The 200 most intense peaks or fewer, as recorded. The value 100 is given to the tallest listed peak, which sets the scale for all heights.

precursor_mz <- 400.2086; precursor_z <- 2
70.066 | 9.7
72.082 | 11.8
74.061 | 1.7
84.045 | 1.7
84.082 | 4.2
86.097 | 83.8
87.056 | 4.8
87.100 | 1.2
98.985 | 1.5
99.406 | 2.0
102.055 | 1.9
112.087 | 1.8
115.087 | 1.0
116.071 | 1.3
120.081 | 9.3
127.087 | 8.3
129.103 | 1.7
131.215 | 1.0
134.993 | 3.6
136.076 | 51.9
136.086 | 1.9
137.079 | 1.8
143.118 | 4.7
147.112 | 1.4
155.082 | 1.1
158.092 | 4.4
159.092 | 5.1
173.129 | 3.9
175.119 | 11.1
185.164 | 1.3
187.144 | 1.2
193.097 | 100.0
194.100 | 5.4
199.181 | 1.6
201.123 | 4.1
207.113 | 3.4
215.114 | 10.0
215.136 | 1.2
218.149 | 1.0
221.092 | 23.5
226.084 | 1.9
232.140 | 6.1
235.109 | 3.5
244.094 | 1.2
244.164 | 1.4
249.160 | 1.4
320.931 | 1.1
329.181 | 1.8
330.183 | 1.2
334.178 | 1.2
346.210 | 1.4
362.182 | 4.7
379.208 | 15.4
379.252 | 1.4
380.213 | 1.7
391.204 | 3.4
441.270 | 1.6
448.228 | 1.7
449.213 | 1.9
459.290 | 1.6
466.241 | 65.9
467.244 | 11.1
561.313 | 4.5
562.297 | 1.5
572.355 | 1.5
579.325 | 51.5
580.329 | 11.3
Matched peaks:
175.12,y1
232.14,y2
379.21,y3
466.24,y4
579.33,y5
221.09,b2
334.18,b3
158.09,y1-NH3
215.11,y2-NH3
362.18,y3-NH3
448.23,y4-H2O
449.21,y4-NH3
561.31,y5-H2O
562.30,y5-NH3
193.10,a2
391.20,parent-H2O^2
173.13,int. LS-CO
201.12,int. LS
207.11,int. SF-CO
235.11,int. SF
86.10,immonium L/I
112.09,immonium R-NH3
120.08,immonium F
136.08,immonium Y
87.10,immonium L/I+i
137.08,immonium Y+i
194.10,a2+i
380.21,y3+i
467.24,y4+i
580.33,y5+i
Candidates, best first:
#1 GYLSFGR	0.98
Mods: none | Molecular formula: C37H54N10O10 | Intensity explained: 84% | Cleavages seen: 5 of 6 | Observed mass: 798.403 Da | Order taken from the database: G1-Y2

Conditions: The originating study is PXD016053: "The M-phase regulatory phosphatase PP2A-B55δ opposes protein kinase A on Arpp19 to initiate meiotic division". In terms of species, the sample is from Xenopus laevis. Protease for the digest: trypsin. The instrument was Q Exactive Plus.